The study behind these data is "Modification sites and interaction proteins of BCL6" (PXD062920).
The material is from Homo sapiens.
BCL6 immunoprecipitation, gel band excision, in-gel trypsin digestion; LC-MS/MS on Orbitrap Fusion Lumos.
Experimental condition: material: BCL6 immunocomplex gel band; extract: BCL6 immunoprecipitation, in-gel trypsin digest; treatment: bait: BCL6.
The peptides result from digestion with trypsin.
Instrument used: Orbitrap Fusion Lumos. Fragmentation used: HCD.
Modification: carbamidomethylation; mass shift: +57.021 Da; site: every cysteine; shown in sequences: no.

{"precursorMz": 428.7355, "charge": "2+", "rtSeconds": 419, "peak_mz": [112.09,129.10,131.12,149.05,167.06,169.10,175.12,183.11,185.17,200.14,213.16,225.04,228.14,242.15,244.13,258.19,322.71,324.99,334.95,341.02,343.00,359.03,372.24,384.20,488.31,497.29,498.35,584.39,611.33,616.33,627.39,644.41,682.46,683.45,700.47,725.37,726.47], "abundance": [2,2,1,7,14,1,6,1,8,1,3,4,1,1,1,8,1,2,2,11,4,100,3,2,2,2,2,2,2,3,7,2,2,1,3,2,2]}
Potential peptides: {"RDAEIPR": "toss-up"}
Precursor neutral mass: 855.456 Da
Interpreted peaks:
- imm. R-NH3, 112.09
- y1, 175.12